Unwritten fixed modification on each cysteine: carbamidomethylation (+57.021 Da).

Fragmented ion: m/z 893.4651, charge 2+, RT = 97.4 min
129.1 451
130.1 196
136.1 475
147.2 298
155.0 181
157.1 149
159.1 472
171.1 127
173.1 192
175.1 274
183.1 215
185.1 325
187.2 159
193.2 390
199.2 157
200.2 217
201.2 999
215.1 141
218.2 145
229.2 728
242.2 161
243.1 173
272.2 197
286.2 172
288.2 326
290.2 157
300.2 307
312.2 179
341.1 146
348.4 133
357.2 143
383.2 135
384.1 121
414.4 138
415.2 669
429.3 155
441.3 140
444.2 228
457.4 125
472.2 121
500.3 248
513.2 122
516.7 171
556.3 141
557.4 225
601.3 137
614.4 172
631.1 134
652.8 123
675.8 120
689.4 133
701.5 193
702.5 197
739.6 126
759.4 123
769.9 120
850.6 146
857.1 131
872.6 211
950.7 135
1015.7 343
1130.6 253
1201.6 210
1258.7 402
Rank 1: DLADLGADGEQSGLALIK
ID confidence: firm
Formula: C76H128N20O29; Bond coverage: 11 of 17; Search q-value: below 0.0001
Assigned peaks: y1-H2O at 129.1; y1 at 147.2; a2 at 201.2; b2 at 229.2; y2-H2O at 242.2; a3 at 272.2; b3 at 300.2; b4 at 415.2; y4 at 444.2; a5 at 500.3; y5 or a6 at 557.4; y12++ at 601.3; y6 at 614.4; y7 at 701.5; y10 at 1015.7; y11 at 1130.6; y12 at 1201.6; y13 at 1258.7

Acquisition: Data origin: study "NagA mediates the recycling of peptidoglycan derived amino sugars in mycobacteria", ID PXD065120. Sample: Mycolicibacterium smegmatis. The sample: material: whole cells; medium: Middlebrook 7H9; time: mid-exponential phase (OD600 0.8); genotype: wild type. Proteins were digested with trypsin. The measurements were made on Orbitrap Fusion. Fragment masses are of low resolution, good to about 0.5 m/z.